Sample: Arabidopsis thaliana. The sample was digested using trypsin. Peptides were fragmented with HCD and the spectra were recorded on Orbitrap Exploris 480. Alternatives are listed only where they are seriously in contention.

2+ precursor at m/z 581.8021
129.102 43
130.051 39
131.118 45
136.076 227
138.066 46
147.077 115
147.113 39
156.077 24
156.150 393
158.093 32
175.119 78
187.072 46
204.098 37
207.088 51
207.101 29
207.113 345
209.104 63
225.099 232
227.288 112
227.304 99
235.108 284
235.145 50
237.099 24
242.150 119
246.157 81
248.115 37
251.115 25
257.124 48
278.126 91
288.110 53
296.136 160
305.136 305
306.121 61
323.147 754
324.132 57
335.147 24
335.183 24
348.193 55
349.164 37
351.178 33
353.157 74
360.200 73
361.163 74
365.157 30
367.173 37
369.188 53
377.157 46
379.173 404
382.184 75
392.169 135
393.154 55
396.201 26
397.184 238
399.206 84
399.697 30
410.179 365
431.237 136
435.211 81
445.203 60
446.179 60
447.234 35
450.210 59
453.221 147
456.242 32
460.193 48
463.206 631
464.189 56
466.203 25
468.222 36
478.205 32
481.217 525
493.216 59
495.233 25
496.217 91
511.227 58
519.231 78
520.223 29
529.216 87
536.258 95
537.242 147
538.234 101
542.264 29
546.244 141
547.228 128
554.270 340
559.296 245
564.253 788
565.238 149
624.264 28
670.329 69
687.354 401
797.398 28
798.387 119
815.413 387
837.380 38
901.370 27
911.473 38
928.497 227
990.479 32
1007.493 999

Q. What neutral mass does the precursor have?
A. It comes to 1161.590 Da, via (m/z − 1.00728) × 2.

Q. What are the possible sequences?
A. AYLQQQANAR (0.99)

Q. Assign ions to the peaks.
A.
y6 687.354
y7 815.413
a2 207.113
b2 235.108
y5 559.296
y8 928.497
Y immonium 136.076
y4 431.237
y7-NH3 798.387
y2 246.157
y1 175.119
y3 360.200
y6-NH3 670.329
b3 348.193
internal ANA 257.124
y8-NH3 911.473
y1-NH3 158.093
y8-NH3++ 456.242
y7-NH3++ 399.697
y5-NH3 542.264

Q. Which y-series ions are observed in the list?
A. y1, y2, y3, y4, y5, y6, y7 and y8.